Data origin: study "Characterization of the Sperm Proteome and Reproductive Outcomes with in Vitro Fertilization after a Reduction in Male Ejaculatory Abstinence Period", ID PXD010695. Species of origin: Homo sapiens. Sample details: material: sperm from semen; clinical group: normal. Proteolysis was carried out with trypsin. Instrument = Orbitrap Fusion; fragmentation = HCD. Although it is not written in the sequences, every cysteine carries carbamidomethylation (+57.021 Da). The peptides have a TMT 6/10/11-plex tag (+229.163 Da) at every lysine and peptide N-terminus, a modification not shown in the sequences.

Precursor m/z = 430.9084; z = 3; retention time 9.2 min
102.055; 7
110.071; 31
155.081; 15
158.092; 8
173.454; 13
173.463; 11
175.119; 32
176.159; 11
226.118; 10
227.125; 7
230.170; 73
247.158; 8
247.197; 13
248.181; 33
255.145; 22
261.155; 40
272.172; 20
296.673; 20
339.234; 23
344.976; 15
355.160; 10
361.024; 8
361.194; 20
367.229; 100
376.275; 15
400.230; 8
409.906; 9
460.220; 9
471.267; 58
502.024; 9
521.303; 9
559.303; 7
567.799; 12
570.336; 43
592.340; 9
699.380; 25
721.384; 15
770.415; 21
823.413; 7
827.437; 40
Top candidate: HPGAEVAQPR
Match probability: 0.99
Elemental formula: C53[13C]4H92N17[15N]O16 | Matched intensity: 78% | Backbone bonds with an ion: 9 of 9 | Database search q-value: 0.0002 | From protein: Zinc finger FYVE domain-containing protein 9 (ZFYVE9, O95405) | Residues: 814-823 | Protein's organism: Homo sapiens | Order taken from the database: none
Peak assignments: b1 (367.229) | tag ion (230.170) | y4 (471.267) | y5 (570.336) | b3++ (261.155) | y8 (827.437) | y1 (175.119) | immonium H (110.071) | y6 (699.380) | a1 (339.234) | y2-NH3 (255.145) | y7 (770.415) | b5++ (361.194) | b4++ (296.673) | y2 (272.172) | PG internal (155.081) | b5 (721.384) | QP internal (226.118) | PGAE internal (355.160) | b4 (592.340) | b3 (521.303) | y1-NH3 (158.092) | y3 (400.230) | immonium E (102.055)